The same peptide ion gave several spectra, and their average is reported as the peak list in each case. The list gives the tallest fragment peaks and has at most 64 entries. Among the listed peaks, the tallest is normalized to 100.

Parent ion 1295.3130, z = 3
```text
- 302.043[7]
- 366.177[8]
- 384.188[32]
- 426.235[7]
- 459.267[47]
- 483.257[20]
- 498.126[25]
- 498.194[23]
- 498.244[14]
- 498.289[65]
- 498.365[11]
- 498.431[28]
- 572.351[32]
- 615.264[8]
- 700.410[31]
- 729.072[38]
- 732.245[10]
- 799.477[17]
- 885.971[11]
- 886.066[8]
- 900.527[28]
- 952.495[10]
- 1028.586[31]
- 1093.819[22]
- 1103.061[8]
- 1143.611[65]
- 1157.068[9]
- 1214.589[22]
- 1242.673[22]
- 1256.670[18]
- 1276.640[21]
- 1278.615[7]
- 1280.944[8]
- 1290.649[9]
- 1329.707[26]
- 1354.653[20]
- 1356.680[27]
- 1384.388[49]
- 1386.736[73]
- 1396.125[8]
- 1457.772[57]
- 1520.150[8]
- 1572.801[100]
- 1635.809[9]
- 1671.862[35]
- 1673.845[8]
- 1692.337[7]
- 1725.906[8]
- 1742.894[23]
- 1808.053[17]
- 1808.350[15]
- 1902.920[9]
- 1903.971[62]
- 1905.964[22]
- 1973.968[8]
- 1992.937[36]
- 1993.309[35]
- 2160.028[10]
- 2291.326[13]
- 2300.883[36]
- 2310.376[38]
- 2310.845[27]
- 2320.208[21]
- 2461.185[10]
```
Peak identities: {"y4": 459.267, "y5": 572.351, "y6": 700.410, "y7": 799.477, "y8": 900.527, "y9": 1028.586, "y10": 1143.611, "y11": 1242.673, "y12": 1329.707, "y13": 1386.736, "y14": 1457.772, "y15": 1572.801, "y32++": 1635.809, "y16": 1671.862, "y17": 1742.894, "y18": 1902.920, "y19": 1973.968, "y21": 2160.028}
Best candidate: TPTTVNGGTVHFKGEVVN(+0.98)AAC(+57.02)AVDAGSVDQTVQLGQVR
Estimated confidence: 45%
Other possibilities: TPTTVN(+0.98)GGTVHFKGEVVNAAC(+57.02)AVDAGSVDQTVQLGQVR (confidence 45%)
The site of the modification is ambiguous.

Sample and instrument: Organism(s): Escherichia coli. Fragmentation method: HCD.